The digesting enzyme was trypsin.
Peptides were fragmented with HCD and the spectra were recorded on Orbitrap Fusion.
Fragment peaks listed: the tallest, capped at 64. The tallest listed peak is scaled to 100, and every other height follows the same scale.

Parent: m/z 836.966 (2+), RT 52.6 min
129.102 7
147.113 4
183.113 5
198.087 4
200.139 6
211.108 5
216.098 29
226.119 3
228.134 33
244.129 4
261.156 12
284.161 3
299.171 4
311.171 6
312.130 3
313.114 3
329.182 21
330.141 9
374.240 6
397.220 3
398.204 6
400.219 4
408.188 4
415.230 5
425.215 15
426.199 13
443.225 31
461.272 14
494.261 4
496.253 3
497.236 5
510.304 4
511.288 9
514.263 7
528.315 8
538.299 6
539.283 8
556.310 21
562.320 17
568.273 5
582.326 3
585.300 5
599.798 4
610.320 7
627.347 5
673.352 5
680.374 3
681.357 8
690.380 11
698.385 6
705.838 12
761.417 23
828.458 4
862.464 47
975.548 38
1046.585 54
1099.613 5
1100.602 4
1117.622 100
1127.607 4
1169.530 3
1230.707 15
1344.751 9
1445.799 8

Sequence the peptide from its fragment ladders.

Precursor m/z = 836.966, charge = 2+, neutral mass = 1671.917 Da.

Here is the y series, read from the C-terminus and starting from water plus a proton (19.018):
y1 147.113: +128.095 = K
y2 261.156: +114.043 = N
y3 374.240: +113.084 = L/I
y4 461.272: +87.032 = S
y5 562.320: +101.048 = T
y6 690.380: +128.060 = Q
y7 761.417: +71.037 = A
y8 862.464: +101.047 = T
y9 975.548: +113.084 = L/I
y10 1046.585: +71.037 = A
y11 1117.622: +71.037 = A
y12 1230.707: +113.085 = L/I
y13 1344.751: +114.044 = N
y14 1445.799: +101.048 = T
From the last y ion up to MH+: 227.13 = perhaps A + R, or L/I + N, or Q + V (order unknown)

b series | from N-terminus | start H+ (1.007):
b2 228.134: +227.127 = perhaps A + R, or L/I + N, or Q + V (order unknown)
b3 329.182: +101.048 = T
b4 443.225: +114.043 = N
b5 556.310: +113.085 = L/I
b6 627.347: +71.037 = A
b7 698.385: +71.038 = A

Reading, N- to C-terminus: [gap 227.127]TNLAALTAQTSLNK (unresolved stretches are given as masses). Mass does not tell L from I, so L stands for either.

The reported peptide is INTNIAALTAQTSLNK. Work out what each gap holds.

227.127: IN, 227.127 by calculation
Its calculated mass is 1671.916 Da, and the precursor gives 1671.917.

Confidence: confident, 99%
Assignments: 129.102 [y1-18]; 147.113 [y1]; 198.087 [internal NT-18]; 200.139 [a2]; 211.108 [b2-17]; 216.098 [internal NT]; 228.134 [b2]; 244.129 [y2-17]; 261.156 [y2]; 299.171 [internal NIA]; 311.171 [b3-18]; 312.130 [internal NTN-18]; 329.182 [b3]; 330.141 [internal NTN]; 374.240 [y3]; 400.219 [internal TNIA]; 415.230 [a4]; 425.215 [b4-18]; 426.199 [b4-17]; 443.225 [b4]; 461.272 [y4]; 528.315 [a5]; 538.299 [b5-18]; 539.283 [b5-17]; 556.310 [b5]; 562.320 [y5]; 610.320 [b6-17]; 627.347 [b6]; 673.352 [y6-17]; 680.374 [b7-18]; 681.357 [b7-17]; 690.380 [y6]; 698.385 [b7]; 761.417 [y7]; 828.458 [parent-17^2]; 862.464 [y8]; 975.548 [y9]; 1046.585 [y10]; 1099.613 [y11-18]; 1100.602 [y11-17]; 1117.622 [y11]; 1230.707 [y12]; 1344.751 [y13]; 1445.799 [y14]